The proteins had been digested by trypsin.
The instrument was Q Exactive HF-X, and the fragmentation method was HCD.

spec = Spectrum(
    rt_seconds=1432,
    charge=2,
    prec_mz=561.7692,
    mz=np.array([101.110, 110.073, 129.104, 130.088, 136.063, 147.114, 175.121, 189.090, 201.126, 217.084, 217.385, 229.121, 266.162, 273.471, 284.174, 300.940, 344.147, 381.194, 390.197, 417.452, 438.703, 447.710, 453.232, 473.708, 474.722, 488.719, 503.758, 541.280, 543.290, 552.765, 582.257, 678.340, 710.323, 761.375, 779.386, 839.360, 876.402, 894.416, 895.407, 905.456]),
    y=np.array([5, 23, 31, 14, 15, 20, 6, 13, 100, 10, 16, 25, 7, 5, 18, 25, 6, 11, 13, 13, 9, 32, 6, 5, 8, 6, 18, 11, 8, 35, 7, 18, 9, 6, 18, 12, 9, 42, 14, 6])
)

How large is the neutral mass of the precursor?
With 1.00728 as the proton mass, (m/z − 1.00728) × 2 = 1121.524 Da.

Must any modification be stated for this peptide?
Nope.

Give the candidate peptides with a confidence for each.
DIDTHQEHK
Certainty: firm

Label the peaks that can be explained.
* 201.13 = a2
* 894.42 = y7
* 552.77 = precursor-18^2+
* 447.71 = y7^2+
* 129.10 = y1-18
* 229.12 = b2
* 110.07 = imm(H)
* 147.11 = y1
* 678.34 = y5
* 284.17 = y2
* 779.39 = y6
* 130.09 = y1-17
* 390.20 = y6^2+
* 189.09 = internal-DT-28
* 839.36 = b7
* 381.19 = y6-18^2+
* 541.28 = y4
* 217.08 = internal-DT
* 710.32 = b6
* 876.40 = y7-18
* 438.70 = y7-18^2+
* 582.26 = b5
* 266.16 = y2-18
* 344.15 = b3
* 761.38 = y6-18
* 488.72 = b8^2+
* 101.11 = imm(K)

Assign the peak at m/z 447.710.
That's y7^2+ at m/z 447.710, in other words the last 7 residues (DTHQEHK), charge 2+.